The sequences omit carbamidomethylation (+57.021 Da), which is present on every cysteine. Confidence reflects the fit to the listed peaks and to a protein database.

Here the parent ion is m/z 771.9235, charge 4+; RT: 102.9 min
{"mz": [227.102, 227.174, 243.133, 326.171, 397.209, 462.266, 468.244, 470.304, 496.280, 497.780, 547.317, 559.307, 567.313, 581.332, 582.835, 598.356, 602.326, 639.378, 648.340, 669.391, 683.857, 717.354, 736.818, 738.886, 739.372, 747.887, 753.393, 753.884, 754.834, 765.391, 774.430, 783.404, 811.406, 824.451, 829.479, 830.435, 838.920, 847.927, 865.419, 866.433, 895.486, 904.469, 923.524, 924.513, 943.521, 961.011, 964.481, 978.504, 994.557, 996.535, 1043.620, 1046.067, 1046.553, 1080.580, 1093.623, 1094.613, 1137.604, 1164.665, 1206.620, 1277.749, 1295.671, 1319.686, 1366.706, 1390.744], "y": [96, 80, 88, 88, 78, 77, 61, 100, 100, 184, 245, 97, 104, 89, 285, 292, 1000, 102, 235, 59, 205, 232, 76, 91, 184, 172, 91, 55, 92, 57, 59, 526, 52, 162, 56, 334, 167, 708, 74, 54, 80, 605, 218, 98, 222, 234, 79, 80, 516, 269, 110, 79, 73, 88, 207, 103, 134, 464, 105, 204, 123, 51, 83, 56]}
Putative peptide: KDLLQPEVAVALLEAQAGTGHIIDPATSAR
Match confidence: almost certain, 99%
Elemental formula: C135H226N38O44; Monoisotopic mass: 3083.6615 Da; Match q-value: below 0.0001; Source protein: Plectin (Plec, Q9QXS1); Residues: 3190-3219; Precursor neutral mass: 3083.665 Da
Matched peaks: b2-NH3 = 227.102, int. LL = 227.174, int. LE = 243.133, int. PEV = 326.171, int. PEVA = 397.209, b8++ = 462.266, int. LQPE = 468.244, int. PEVAV = 496.280, b9++ = 497.780, b10++ = 547.317, int. PEVAVA = 567.313, b5-NH3 = 581.332, b11++ = 582.835, b5 = 598.356, y6 = 602.326, b12++ = 639.378, y13++ = 648.340, y14++ = 683.857, y7 = 717.354, y15-H2O++ = 738.886, y15-NH3++ = 739.372, y15++ = 747.887, y16++ = 783.404, b7 = 824.451, y8 = 830.435, y17-H2O++ = 838.920, y17++ = 847.927, y18++ = 904.469, b8 = 923.524, y9 = 943.521, y19++ = 961.011, b9 = 994.557, y20++ = 996.535, y21++ = 1046.067, y10 = 1080.580, b10 = 1093.623, y11 = 1137.604, b11 = 1164.665, b12 = 1277.749, y13 = 1295.671, y14 = 1366.706

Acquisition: Organism(s): Mus musculus. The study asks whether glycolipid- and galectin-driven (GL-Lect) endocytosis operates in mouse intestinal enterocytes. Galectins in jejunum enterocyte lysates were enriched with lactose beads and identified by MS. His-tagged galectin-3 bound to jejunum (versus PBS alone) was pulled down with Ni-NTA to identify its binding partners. Conditions of this sample: strain: C57BL/6; material: jejunum enterocytes. Enzyme: trypsin. Ion dissociation was performed by HCD.